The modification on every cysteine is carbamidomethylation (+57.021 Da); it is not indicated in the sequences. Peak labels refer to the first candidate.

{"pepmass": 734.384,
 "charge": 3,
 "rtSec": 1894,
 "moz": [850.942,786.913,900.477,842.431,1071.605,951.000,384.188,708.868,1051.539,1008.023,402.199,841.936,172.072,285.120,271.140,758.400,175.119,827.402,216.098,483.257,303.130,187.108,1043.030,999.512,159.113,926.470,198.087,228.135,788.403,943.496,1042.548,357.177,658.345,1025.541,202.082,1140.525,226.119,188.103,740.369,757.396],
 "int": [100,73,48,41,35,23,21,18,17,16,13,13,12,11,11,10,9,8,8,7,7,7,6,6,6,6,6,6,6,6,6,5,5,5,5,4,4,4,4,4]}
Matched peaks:
mz,ion
175.119,y1 +R
757.396,y6
943.496,y8 +VS
658.345,y11^2+ +CLV
708.868,y12^2+ +T
758.400,y13^2+ +V
786.913,y14^2+ +G
850.942,y15^2+ +Q
900.477,y16^2+ +V
951.000,y17^2+ +T
1008.023,y18^2+ +N
1051.539,y19^2+ +S
187.108,b2 +VS
402.199,b4 +NT
740.369,y6-NH3
827.402,y7-NH3
926.470,y8-NH3
1025.541,y9-NH3
841.936,y15-H2O^2+
842.431,y15-NH3^2+
999.512,y18-NH3^2+
1043.030,y19-NH3^2+
384.188,b4-H2O
483.257,b5-H2O
159.113,a2
188.103,internal NT-CO
198.087,internal NT-H2O
202.082,internal SN
216.098,internal NT
228.135,internal VQ
285.120,internal SNT-H2O
303.130,internal SNT
Peptide: VSNTVQGVTCLVVSPAERER
Estimated confidence: 0.99
Molecular formula: C91H157N29O32S | Theoretical neutral mass: 2200.1270 Da | Intensity explained: 86% | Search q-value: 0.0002 | Order not fixed by the main ion series: C10-V12, V13-S14, P15-E19

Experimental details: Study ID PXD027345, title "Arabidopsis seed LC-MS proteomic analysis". The biological source of the sample is Arabidopsis thaliana. Cleavage enzyme: trypsin. Instrument and fragmentation method: Q Exactive HF, HCD.